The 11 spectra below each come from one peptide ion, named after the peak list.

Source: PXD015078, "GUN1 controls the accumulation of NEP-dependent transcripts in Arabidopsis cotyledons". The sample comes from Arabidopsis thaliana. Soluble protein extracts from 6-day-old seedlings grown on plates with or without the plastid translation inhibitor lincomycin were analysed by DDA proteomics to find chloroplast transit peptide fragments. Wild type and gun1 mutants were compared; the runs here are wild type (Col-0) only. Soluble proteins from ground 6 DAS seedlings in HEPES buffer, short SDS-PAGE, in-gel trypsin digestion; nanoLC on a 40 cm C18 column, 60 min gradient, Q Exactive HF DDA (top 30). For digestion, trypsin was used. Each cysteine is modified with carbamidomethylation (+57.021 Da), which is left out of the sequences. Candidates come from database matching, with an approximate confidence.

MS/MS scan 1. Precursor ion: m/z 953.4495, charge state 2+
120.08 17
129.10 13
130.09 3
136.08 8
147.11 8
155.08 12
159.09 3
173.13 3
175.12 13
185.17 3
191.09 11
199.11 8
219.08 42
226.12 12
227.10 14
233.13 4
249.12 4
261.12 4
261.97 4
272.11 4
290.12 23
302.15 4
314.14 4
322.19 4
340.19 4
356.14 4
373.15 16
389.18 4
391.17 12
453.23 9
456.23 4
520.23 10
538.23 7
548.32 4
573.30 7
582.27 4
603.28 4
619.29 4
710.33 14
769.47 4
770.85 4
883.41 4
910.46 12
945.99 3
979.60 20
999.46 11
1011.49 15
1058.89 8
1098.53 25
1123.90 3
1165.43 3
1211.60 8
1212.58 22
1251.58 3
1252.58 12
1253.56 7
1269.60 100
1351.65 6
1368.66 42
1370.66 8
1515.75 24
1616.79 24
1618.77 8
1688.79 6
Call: M[Oxidation]AATFVGNSTSIQEMFR
Certainty: 0.98
Modified residues: oxidation on M1
Chemical formula: C81H128N22O27S2
Intensity explained: 71%
Neutral mass: 1904.884 Da
Peak assignments: immonium F (120.08); b(2)-CH4SO (155.08); y(1) (175.12); a(2) (191.09); b(2) (219.08); b(3)-CH4SO (226.12); internal TF (249.12); b(3)-H2O (272.11); b(3) (290.12); y(2) (322.19); b(4)-H2O (373.15); b(4) (391.17); y(3) (453.23); b(5)-H2O (520.23); b(5) (538.23); b(6)-CH4SO (573.30); y(4) (582.27); b(6)-H2O (619.29); y(5) (710.33); y(7) (910.46); y(8) (1011.49); y(9) (1098.53); y(10) (1212.58); y(11)-H2O (1251.58); y(11)-NH3 (1252.58); y(11) (1269.60); y(12)-NH3 (1351.65); y(12) (1368.66); y(13) (1515.75); y(14) (1616.79)

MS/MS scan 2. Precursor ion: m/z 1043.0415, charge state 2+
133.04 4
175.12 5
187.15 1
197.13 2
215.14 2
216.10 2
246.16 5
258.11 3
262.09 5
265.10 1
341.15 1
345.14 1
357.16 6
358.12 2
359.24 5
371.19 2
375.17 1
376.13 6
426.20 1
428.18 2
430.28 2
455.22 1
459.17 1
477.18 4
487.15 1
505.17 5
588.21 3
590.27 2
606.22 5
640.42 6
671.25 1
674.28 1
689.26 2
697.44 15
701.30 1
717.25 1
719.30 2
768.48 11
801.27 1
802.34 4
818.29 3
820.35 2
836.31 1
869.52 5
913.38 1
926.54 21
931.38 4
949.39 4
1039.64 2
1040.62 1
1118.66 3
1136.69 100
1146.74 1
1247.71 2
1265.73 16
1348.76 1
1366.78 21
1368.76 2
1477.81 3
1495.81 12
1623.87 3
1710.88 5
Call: ITCSQETEPLGTAGPLALAR
Certainty: 0.99
Modified residues: only the fixed ones
Chemical formula: C88H149N25O31S
Intensity explained: 90%
Neutral mass: 2084.068 Da
Peak assignments: immonium C(cam) (133.04); y(1) (175.12); a(2) (187.15); b(2)-H2O (197.13); b(2) (215.14); internal SQ (216.10); y(2) (246.16); internal QE (258.11); internal TC (262.09); internal SQE (345.14); b(3)-H2O (357.16); internal CSQ-H2O (358.12); y(3) (359.24); b(3) (375.17); internal CSQ (376.13); y(4) (430.28); internal TCSQ (477.18); internal CSQE (505.17); b(5) (590.27); y(6) (640.42); y(7) (697.44); b(6)-H2O (701.30); b(6) (719.30); y(8) (768.48); b(7)-H2O (802.34); b(7) (820.35); y(9) (869.52); y(10) (926.54); b(8)-H2O (931.38); b(8) (949.39); y(11) (1039.64); y(12)-H2O (1118.66); y(12) (1136.69); y(13)-H2O (1247.71); y(13) (1265.73); y(14)-H2O (1348.76); y(14) (1366.78); y(15)-H2O (1477.81); y(15) (1495.81); y(16) (1623.87); y(17) (1710.88)

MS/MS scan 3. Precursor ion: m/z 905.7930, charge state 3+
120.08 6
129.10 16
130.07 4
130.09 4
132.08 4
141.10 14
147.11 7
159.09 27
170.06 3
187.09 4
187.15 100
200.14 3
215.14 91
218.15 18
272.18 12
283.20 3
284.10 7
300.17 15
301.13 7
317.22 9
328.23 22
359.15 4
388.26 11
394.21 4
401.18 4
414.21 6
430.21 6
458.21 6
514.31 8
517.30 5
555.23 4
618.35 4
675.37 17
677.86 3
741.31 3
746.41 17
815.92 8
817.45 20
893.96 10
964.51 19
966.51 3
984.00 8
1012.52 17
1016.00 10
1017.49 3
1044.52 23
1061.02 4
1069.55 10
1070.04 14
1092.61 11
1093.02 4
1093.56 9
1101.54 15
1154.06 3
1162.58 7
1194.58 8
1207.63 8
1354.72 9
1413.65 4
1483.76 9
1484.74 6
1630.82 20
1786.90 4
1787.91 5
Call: TIIWNGPM[Oxidation]GVFEFDKFAAGTEAVAK
Certainty: 0.99
Modified residues: oxidation on M8
Chemical formula: C126H187N29O36S
Intensity explained: 83%
Neutral mass: 2714.357 Da
Peak assignments: immonium F (120.08); y(1)-H2O (129.10); y(1)-NH3 (130.09); y(1) (147.11); immonium W (159.09); a(2) (187.15); y(2)-H2O (200.14); b(2) (215.14); y(2) (218.15); internal IW-CO (272.18); internal IW (300.17); internal WN (301.13); y(3) (317.22); b(3) (328.23); y(4) (388.26); internal IWN (414.21); b(4) (514.31); y(5) (517.30); y(6) (618.35); y(7) (675.37); y(13)^2+ (677.86); y(8) (746.41); y(15)^2+ (815.92); y(9) (817.45); y(17)^2+ (893.96); y(10) (964.51); y(19)-CH4SO^2+ (984.00); y(20)-CH4SO^2+ (1012.52); y(19)^2+ (1016.00); y(20)^2+ (1044.52); y(11) (1092.61); y(21)-NH3^2+ (1093.02); y(21)^2+ (1101.54); y(22)-CH4SO^2+ (1162.58); y(22)^2+ (1194.58); y(12) (1207.63); y(13) (1354.72); y(14) (1483.76); y(15) (1630.82); y(17) (1786.90); y(17) isotope (1787.91)

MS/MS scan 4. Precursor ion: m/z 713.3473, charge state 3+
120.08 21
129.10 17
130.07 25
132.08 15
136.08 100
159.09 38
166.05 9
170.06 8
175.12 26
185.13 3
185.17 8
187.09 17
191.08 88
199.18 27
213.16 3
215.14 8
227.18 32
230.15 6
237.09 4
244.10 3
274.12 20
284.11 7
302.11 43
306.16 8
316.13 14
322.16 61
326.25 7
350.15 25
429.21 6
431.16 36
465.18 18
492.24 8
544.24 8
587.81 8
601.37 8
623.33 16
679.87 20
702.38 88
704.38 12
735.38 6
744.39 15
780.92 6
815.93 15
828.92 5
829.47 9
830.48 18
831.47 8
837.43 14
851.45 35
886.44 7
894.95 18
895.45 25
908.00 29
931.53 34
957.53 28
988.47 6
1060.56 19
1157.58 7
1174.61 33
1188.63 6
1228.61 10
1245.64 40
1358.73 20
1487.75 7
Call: YWDWELANETKPLWMR
Certainty: 0.99
Modified residues: none
Chemical formula: C101H140N24O26S
Intensity explained: 65%
Neutral mass: 2137.020 Da
Peak assignments: immonium Y (136.08); immonium W (159.09); y(1) (175.12); internal LA (185.13); internal TK (230.15); internal NE (244.10); internal WD-CO (274.12); internal WD (302.11); y(2) (306.16); internal WE (316.13); a(2) (322.16); b(2) (350.15); internal WEL (429.21); internal DWE (431.16); b(3) (465.18); y(3) (492.24); internal DWEL (544.24); y(9)^2+ (587.81); y(10)^2+ (623.33); y(11)^2+ (679.87); y(5) (702.38); y(12)-H2O^2+ (735.38); y(12)^2+ (744.39); y(13)-NH3^2+ (828.92); y(6) (830.48); y(13)^2+ (837.43); y(14)-NH3^2+ (886.44); y(14)^2+ (894.95); y(14)^2+ isotope (895.45); y(7) (931.53); y(8) (1060.56); y(9)-NH3 (1157.58); y(9) (1174.61); y(10)-NH3 (1228.61); y(10) (1245.64); y(11) (1358.73); y(12) (1487.75)

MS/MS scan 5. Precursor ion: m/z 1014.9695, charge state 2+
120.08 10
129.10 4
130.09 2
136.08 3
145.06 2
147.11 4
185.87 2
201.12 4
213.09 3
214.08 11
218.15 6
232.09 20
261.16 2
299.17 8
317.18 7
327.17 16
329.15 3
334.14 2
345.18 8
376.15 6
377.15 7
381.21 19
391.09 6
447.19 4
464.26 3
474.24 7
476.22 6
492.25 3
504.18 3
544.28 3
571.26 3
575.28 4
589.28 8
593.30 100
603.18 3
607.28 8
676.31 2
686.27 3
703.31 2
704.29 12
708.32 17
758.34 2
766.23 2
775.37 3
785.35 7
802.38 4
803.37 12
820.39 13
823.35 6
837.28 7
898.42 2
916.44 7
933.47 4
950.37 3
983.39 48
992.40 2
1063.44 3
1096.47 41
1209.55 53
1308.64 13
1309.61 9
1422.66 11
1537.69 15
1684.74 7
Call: SGSLFDNVLICDDPDYAK
Certainty: 0.99
Modified residues: only the fixed ones
Chemical formula: C88H133N21O32S
Intensity explained: 84%
Neutral mass: 2027.924 Da
Peak assignments: immonium F (120.08); y(1)-H2O (129.10); y(1)-NH3 (130.09); immonium Y (136.08); b(2) (145.06); y(1) (147.11); y(2)-NH3 (201.12); internal DP (213.09); b(3)-H2O (214.08); y(2) (218.15); b(3) (232.09); internal LF (261.16); a(4) (317.18); b(4)-H2O (327.17); internal DNV (329.15); b(4) (345.18); internal PDY (376.15); internal FDN (377.15); y(3) (381.21); internal CDD (391.09); internal PDYA (447.19); b(5)-H2O (474.24); internal FDNV (476.22); b(5) (492.25); internal ICDD (504.18); y(5)-H2O (575.28); y(5) (593.30); b(6) (607.28); b(7)-H2O (703.31); b(7)-NH3 (704.29); y(6) (708.32); b(8)-H2O (802.38); b(8)-NH3 (803.37); b(8) (820.39); y(7) (823.35); b(9)-NH3 (916.44); b(9) (933.47); y(8) (983.39); y(9) (1096.47); y(10) (1209.55); y(12) (1422.66); y(13) (1537.69)

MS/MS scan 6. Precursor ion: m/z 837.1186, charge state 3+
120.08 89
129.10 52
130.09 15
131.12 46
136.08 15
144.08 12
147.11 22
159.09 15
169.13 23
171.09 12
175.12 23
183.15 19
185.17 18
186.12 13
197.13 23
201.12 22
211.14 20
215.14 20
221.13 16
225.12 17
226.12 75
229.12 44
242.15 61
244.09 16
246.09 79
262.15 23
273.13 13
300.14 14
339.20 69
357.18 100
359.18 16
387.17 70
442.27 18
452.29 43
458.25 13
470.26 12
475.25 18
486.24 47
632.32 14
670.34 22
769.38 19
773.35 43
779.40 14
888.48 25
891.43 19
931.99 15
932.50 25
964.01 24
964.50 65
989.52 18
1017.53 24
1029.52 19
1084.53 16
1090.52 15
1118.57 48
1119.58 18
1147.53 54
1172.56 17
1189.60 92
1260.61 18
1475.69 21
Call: LQDILPQIISQLGPDNM[Oxidation]DNLKK
Certainty: 0.90
Modified residues: oxidation on M17
Chemical formula: C109H185N29O36S
Intensity explained: 23%
Neutral mass: 2508.334 Da
Peak assignments: y(1)-H2O (129.10); y(1)-NH3 (130.09); y(1) (147.11); b(2)-NH3 (225.12); b(2) (242.15); b(3) (357.18); a(4) (442.27); b(4) (470.26); y(17)^2+ (964.01); y(9) (1090.52); y(10) (1147.53); y(11) (1260.61); y(13) (1475.69)

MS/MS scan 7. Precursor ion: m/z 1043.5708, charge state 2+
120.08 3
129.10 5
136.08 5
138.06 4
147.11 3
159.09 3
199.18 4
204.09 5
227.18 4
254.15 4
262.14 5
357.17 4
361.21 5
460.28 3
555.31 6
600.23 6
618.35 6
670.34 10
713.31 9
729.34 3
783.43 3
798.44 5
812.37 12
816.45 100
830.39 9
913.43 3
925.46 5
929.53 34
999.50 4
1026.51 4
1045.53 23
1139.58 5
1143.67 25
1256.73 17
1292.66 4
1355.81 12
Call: LTGAGGGGCVLTLLPTGTVVDK
Certainty: 0.90
Modified residues: only the fixed ones
Chemical formula: C90H156N24O30S
Intensity explained: 78%
Neutral mass: 2085.127 Da
Peak assignments: y(1)-H2O (129.10); y(1) (147.11); internal LL-CO (199.18); internal LL (227.18); b(3)-H2O (254.15); y(2) (262.14); y(3) (361.21); y(4) (460.28); internal PTGTVV (555.31); y(6) (618.35); b(9)-H2O (713.31); y(8)-H2O (798.44); b(10)-H2O (812.37); y(8) (816.45); b(10) (830.39); b(11)-H2O (925.46); y(9) (929.53); b(12)-H2O (1026.51); b(13)-H2O (1139.58); y(11) (1143.67); y(12) (1256.73); y(13) (1355.81)

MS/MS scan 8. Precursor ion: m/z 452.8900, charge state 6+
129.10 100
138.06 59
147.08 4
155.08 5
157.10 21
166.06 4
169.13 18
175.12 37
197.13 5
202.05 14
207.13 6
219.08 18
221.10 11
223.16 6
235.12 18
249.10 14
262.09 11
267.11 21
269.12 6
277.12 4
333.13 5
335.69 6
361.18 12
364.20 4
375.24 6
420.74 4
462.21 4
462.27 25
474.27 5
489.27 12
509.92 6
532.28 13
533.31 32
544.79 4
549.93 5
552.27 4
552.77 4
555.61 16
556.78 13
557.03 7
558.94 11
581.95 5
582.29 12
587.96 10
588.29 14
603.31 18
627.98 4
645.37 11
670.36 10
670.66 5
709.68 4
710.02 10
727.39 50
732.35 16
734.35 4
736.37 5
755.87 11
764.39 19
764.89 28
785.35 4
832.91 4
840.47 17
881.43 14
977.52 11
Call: GVAM[Oxidation]NPVEHPHGGGNHQHIGHASTVR
Certainty: 0.99
Modified residues: oxidation on M4
Chemical formula: C113H174N42O35S
Intensity explained: 68%
Neutral mass: 2711.296 Da
Peak assignments: a(2) (129.10); b(2) (157.10); internal PV-CO (169.13); y(1) (175.12); internal PV (197.13); internal HP-CO (207.13); internal AM[Oxidation] (219.08); internal HP (235.12); internal EH-H2O (249.10); internal M[Oxidation]N (262.09); internal EH (267.11); internal AM[Oxidation]N (333.13); y(6)^2+ (335.69); y(7)^2+ (364.20); y(3) (375.24); y(8)^2+ (420.74); y(4) (462.27); y(9)^2+ (489.27); y(15)^3+ (509.92); y(5) (533.31); y(10)-NH3^2+ (544.79); y(16)^3+ (555.61); y(17)^3+ (587.96); y(17)^3+ isotope (588.29); y(6) (670.36); y(20)^3+ (709.68); y(20)^3+ isotope (710.02); y(7) (727.39); y(15)-NH3^2+ (755.87); y(15)^2+ (764.39); y(15)^2+ isotope (764.89); y(16)^2+ (832.91); y(8) (840.47); y(17)^2+ (881.43); y(9) (977.52)

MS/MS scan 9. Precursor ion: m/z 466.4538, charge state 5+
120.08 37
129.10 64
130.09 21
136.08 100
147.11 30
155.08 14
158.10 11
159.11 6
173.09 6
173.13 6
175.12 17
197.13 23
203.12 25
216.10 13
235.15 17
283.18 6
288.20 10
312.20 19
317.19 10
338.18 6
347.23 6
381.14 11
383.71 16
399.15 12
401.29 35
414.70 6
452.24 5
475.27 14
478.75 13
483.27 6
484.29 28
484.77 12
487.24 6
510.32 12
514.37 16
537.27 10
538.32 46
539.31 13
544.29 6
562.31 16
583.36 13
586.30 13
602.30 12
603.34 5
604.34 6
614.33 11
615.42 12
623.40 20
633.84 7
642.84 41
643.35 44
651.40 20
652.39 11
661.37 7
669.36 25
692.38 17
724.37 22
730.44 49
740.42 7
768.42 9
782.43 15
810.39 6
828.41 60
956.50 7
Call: LNRPGIMVYGGTIKPGHFQDK
Certainty: 0.99
Modified residues: none
Chemical formula: C105H166N30O28S
Intensity explained: 53%
Neutral mass: 2327.233 Da
Peak assignments: immonium F (120.08); y(1)-H2O (129.10); y(1)-NH3 (130.09); immonium Y (136.08); y(1) (147.11); internal GGT (216.10); internal KPG (283.18); b(6)-H2O^2+ (317.19); y(7)^2+ (414.70); y(8)^2+ (478.75); a(5) (510.32); y(4) (537.27); b(5) (538.32); y(11)^2+ (614.33); a(6) (623.40); y(12)-H2O^2+ (633.84); y(12)^2+ (642.84); y(12)^2+ isotope (643.35); b(6) (651.40); y(13)^2+ (724.37); b(7) (782.43); y(7)-H2O (810.39); y(7) (828.41); y(8) (956.50)

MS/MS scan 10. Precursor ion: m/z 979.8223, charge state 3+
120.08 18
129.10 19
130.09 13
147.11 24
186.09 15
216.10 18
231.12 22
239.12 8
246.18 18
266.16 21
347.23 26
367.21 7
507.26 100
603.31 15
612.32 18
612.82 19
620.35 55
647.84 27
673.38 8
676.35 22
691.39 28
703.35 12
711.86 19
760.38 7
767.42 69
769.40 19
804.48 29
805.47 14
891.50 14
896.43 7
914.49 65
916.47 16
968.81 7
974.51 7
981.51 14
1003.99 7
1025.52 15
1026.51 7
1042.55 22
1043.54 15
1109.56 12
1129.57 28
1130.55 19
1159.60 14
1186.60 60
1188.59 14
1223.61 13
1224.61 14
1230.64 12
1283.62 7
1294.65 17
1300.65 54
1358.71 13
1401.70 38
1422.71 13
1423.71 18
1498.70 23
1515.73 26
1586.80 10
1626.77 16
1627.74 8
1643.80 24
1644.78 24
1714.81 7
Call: KHTGPGILSM[Oxidation]ANAGANTNGSQFFICTVK
Certainty: 0.99
Modified residues: oxidation on M10
Chemical formula: C126H201N37O40S2
Intensity explained: 83%
Neutral mass: 2936.445 Da
Peak assignments: immonium F (120.08); y(1)-H2O (129.10); y(1)-NH3 (130.09); y(1) (147.11); internal AN (186.09); internal NT (216.10); internal HT (239.12); y(2) (246.18); b(2) (266.16); y(3) (347.23); b(3) (367.21); y(4) (507.26); y(5)-NH3 (603.31); b(12)^2+ (612.32); b(12)^2+ isotope (612.82); y(5) (620.35); b(13)^2+ (647.84); b(7)-H2O (673.38); b(14)^2+ (676.35); b(7) (691.39); b(15)-NH3^2+ (703.35); b(15)^2+ (711.86); b(16)-NH3^2+ (760.38); y(6) (767.42); b(8) (804.48); b(9) (891.50); b(19)-NH3^2+ (896.43); y(7) (914.49); b(21)-NH3^2+ (1003.99); y(8)-NH3 (1025.52); y(8) (1042.55); b(11) (1109.56); y(9) (1129.57); y(10) (1186.60); b(12) (1223.61); b(12) isotope (1224.61); y(11)-NH3 (1283.62); b(13) (1294.65); y(11) (1300.65); y(12) (1401.70); b(15) (1422.71); b(15) isotope (1423.71); y(13)-NH3 (1498.70); y(13) (1515.73); y(14) (1586.80); y(15)-NH3 (1626.77); y(15) (1643.80); y(16) (1714.81)

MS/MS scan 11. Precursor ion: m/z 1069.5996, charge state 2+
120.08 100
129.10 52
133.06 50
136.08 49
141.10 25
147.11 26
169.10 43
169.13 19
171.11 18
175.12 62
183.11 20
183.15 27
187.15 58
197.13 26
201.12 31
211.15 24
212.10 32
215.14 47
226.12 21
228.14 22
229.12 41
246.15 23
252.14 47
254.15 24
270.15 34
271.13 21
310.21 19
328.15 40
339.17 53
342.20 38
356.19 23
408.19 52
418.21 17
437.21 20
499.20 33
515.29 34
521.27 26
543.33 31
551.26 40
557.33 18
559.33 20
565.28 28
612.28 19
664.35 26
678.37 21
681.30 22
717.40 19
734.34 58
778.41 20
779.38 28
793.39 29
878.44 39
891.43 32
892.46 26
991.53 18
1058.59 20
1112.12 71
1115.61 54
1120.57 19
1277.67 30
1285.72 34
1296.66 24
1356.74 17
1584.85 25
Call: LDILVNNAGIGGIITDAEALR
Certainty: 0.90
Modified residues: none
Chemical formula: C93H160N26O31
Intensity explained: 16%
Neutral mass: 2137.185 Da
Peak assignments: y(1) (175.12); a(2) (201.12); b(2) (229.12); b(3) (342.20); y(5) (559.33); y(10) (1058.59); y(11) (1115.61); y(13) (1285.72); y(14) (1356.74); y(16) (1584.85)